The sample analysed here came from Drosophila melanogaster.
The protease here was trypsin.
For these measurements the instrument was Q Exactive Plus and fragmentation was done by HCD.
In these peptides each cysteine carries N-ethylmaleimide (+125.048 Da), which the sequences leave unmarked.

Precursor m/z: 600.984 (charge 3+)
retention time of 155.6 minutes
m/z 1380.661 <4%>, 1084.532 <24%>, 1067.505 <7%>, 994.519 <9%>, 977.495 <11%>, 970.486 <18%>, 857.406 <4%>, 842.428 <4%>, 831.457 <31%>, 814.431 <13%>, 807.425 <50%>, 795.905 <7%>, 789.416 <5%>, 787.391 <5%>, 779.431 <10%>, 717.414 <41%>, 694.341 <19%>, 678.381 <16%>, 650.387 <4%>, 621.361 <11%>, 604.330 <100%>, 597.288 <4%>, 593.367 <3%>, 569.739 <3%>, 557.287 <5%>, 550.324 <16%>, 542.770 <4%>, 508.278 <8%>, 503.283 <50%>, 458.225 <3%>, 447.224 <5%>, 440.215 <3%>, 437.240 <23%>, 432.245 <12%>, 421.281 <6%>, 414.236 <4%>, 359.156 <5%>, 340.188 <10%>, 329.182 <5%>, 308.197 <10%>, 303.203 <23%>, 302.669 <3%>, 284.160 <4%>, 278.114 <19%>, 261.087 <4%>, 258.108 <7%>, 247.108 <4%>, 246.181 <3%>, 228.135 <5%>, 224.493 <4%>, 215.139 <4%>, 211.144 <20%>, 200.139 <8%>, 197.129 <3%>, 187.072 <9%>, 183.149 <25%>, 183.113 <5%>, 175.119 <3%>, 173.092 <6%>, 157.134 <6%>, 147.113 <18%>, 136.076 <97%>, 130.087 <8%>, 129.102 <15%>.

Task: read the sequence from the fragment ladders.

The uncharged mass of the precursor at m/z 600.984 (3+) is 1799.930 Da.

y ions, from the C-terminus, starting at water plus a proton (19.018):
y1 147.113: +128.095 = K
y2 246.181: +99.068 = V
y3 303.203: +57.022 = G
y4 432.245: +129.042 = E
y5 503.283: +71.038 = A
y6 604.330: +101.047 = T
y7 717.414: +113.084 = L/I
y8 831.457: +114.043 = N
y9 994.519: +163.062 = Y
y ion 1380.661: +386.142 = a stretch that the mass alone does not identify
From the end of the y ladder to the whole peptide (MH+): 420.28 = a stretch that the mass alone does not identify

b series from the N-terminal end, starting value H+ (1.007):
b2 211.144: +210.137 = perhaps L/I + P (order unknown)
b3 308.197: +97.053 = P
b4 421.281: +113.084 = L/I
b5 550.324: +129.043 = E
b6 621.361: +71.037 = A
b7 678.381: +57.020 = G
b8 807.425: +129.044 = E
b9 970.486: +163.061 = Y
b10 1084.532: +114.046 = N

These singly charged ions give only part of the sequence: <210.137>PLEAGEYNLTAEGVK. L = Leu or Ile.

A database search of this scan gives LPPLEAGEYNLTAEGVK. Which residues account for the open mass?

LP accounts for the 210.137 gap (calc. 210.137).
The whole peptide comes to 1799.931 Da, against 1799.930 measured.

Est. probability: 95%
Fragment assignments: y(1) = 147.113, y(2) = 246.181, y(3) = 303.203, y(4) = 432.245, y(5) = 503.283, y(6) = 604.330, y(6) 2+ = 302.669, y(7) = 717.414, y(8) = 831.457, y(9) = 994.519, y(13) = 1380.661, y(15) 2+ = 795.905, b(2) = 211.144, b(3) = 308.197, b(4) = 421.281, b(5) = 550.324, b(6) = 621.361, b(7) = 678.381, b(8) = 807.425, b(9) = 970.486, b(10) = 1084.532, y(1)-H2O = 129.102, y(1)-NH3 = 130.087, y(4)-H2O = 414.236, y(8)-NH3 = 814.431, y(9)-NH3 = 977.495, y(15)-NH3 2+ = 787.391, b(8)-H2O = 789.416, b(10)-NH3 = 1067.505, a(2) = 183.149, a(6) = 593.367, a(7) = 650.387, a(8) = 779.431, TA internal = 173.092, GE internal = 187.072, LT-H2O internal = 197.129, NL-CO internal = 200.139, LT internal = 215.139, NL internal = 228.135, EAG internal = 258.108, YN internal = 278.114, NLT internal = 329.182, PLE internal = 340.188, TAEG internal = 359.156, PPLE internal = 437.240, PPLEA internal = 508.278, PLEAGE internal = 597.288, Imm-Y = 136.076